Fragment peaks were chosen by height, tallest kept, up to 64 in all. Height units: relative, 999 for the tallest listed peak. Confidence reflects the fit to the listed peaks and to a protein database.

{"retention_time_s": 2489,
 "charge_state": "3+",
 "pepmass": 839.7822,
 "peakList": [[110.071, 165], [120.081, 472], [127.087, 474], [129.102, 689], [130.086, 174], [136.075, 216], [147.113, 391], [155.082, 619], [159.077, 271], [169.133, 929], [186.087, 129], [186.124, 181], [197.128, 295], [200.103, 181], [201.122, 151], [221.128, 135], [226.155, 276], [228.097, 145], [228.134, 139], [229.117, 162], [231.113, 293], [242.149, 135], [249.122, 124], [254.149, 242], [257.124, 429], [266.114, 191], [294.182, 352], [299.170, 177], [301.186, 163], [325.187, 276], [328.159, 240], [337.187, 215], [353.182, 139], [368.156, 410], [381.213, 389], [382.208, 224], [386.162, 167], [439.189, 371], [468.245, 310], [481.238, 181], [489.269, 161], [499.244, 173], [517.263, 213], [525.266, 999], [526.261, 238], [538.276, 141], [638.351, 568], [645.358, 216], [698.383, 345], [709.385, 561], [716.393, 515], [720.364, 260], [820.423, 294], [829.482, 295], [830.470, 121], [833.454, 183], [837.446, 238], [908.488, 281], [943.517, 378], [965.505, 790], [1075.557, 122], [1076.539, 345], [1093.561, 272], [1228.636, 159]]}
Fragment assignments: 147.113: y1+ +K, 294.182: y2+ +F, 381.213: y3+ +S, 468.245: y4+ +S, 525.266: y5+ +G, 638.351: y6+ +L, 709.385: y7+ +A, 837.446: y8+ +Q, 908.488: y9+ +A, 965.505: y10+ +G, 1093.561: y11+ +Q, 159.077: b2+ +TG, 517.263: b6+, 645.358: b7+ +K, 716.393: b8+ +A, 829.482: b9+ +I, 943.517: b10+ +N, 129.102: y1-H2O+, 130.086: y1-NH3+, 820.423: y8-NH3+, 1075.557: y11-H2O+, 1076.539: y11-NH3+, 538.276: y11-H2O++, 228.097: b3-H2O+, 386.162: b5-H2O+, 499.244: b6-H2O+, 698.383: b8-H2O+, 489.269: a6+, 127.087: int GP-CO, 155.082: int GP, 169.133: int PV-CO, 186.087: int QG, 197.128: int PV, 200.103: int AQ, 201.122: int VE-CO, 228.134: int IN, 229.117: int VE, 242.149: int ALG, 254.149: int GPV, 257.124: int QGA, 299.170: int AIN, 325.187: int PVQ, 328.159: int GAQA, 382.208: int GPVQ, 120.081: imm F
Proposed peptide: TGSTGLKAINVEGPVQGAQALGSSFK (99%)
Formula: C109H181N31O37
Precursor error: +0.5 ppm
Matched intensity: 79%
Neutral mass: 2516.325 Da

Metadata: Sample conditions: run type: standard. Note that fragmentation was by HCD. The peptides are synthetic standards.